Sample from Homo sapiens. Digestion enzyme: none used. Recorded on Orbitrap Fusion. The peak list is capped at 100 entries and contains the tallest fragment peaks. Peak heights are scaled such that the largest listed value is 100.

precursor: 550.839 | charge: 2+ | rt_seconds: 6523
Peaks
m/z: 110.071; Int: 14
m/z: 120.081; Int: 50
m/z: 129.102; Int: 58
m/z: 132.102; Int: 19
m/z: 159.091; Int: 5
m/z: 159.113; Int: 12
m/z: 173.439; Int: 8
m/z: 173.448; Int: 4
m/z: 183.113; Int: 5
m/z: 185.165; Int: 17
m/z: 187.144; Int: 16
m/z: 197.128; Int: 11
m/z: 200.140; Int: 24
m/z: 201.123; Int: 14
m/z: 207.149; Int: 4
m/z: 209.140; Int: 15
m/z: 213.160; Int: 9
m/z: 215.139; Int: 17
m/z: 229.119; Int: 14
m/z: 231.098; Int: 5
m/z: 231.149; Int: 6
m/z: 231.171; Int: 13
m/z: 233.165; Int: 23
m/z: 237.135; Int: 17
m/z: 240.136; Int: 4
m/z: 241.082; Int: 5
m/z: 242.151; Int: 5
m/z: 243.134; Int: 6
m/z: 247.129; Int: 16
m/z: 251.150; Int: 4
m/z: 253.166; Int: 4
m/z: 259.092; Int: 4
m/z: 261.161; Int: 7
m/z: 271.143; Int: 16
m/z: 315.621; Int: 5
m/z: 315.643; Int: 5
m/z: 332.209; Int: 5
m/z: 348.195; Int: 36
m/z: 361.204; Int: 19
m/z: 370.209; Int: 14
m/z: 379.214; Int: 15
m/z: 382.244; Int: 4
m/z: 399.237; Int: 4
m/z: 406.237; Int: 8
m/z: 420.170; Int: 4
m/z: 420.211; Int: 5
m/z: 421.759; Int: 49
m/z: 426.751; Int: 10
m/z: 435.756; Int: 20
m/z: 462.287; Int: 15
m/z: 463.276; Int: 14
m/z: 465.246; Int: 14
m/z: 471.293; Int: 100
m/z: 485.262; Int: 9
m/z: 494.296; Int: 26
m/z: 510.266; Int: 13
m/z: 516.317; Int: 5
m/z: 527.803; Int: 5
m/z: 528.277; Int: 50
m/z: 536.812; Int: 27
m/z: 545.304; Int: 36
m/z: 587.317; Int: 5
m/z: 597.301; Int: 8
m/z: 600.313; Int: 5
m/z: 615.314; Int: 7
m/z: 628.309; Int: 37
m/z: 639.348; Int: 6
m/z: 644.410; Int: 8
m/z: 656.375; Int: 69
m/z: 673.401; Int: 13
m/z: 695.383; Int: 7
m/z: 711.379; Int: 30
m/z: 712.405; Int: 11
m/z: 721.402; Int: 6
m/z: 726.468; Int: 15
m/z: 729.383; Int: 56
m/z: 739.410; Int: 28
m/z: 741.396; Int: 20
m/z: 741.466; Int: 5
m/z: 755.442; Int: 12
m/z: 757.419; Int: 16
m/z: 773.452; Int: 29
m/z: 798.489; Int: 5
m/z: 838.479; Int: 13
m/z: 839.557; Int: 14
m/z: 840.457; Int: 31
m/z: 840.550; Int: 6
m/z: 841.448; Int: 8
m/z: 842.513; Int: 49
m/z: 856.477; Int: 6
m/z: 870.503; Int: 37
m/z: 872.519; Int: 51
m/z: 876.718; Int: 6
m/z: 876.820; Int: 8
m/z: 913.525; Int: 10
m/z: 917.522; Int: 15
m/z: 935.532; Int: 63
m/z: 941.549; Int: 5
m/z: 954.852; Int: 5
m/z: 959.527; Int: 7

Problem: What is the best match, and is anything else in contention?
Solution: RELEKTLVI
ID confidence: almost certain

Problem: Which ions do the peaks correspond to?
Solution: 132.102 is y1 | 231.171 is y2 | 399.237 is b3 | 528.277 is b4 | 656.375 is b5 | 757.419 is b6 | 379.214 is b6 2+ | 870.503 is b7 | 435.756 is b7 2+ | 213.160 is y2-H2O | 510.266 is b4-H2O | 639.348 is b5-NH3 | 739.410 is b6-H2O | 370.209 is b6-H2O 2+ | 426.751 is b7-H2O 2+ | 842.513 is a7

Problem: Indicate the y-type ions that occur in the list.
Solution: y1 and y2.

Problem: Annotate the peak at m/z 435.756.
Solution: It is b7 2+ at m/z 435.756: the first 7 residues (RELEKTL), charge 2+.

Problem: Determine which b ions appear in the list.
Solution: b3, b4, b5, b6 and b7.

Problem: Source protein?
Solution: Procollagen galactosyltransferase 2 (COLGALT2, Q8IYK4), residues 427 to 435.